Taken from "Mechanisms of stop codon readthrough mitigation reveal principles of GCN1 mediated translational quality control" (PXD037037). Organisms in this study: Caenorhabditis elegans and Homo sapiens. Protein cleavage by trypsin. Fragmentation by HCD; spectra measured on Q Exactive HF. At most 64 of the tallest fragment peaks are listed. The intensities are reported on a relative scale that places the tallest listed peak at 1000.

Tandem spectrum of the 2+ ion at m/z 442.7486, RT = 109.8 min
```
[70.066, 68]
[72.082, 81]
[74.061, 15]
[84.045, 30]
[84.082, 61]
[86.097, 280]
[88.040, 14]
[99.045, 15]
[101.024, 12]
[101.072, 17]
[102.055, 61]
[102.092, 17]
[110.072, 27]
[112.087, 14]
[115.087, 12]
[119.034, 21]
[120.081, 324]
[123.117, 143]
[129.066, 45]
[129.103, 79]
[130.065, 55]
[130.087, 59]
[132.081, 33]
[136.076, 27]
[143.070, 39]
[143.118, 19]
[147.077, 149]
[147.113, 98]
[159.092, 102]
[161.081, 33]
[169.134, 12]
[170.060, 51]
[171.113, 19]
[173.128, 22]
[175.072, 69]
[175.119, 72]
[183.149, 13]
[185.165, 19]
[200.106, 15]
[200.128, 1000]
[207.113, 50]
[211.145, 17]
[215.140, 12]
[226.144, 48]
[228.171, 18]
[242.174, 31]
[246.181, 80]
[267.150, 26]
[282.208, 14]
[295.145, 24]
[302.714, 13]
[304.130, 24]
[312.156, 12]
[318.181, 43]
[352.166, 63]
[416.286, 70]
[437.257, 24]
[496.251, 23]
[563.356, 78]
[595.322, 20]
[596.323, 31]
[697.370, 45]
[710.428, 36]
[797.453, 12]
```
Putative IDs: {"SSFFGIVK": "high"}
Mods: none
Formula: C43H65N9O11
Monoisotopic mass: 883.4804 Da
Mass error: +2.6 ppm
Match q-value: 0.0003
Neutral mass: 883.483 Da
Order taken from the database: G5-I6
Fragment matches: V immonium 72.082; K-NH3 immonium 84.082; L/I immonium 86.097; F immonium 120.081; y1-H2O 129.103; y1-NH3 130.087; a2 147.077; y1 147.113; b2 175.072; y2-H2O 228.171; y2 246.181; b3-H2O 304.130; internal-FGI 318.181; internal-FFG 352.166; y4 416.286; y5 563.356; y6 710.428; y7 797.453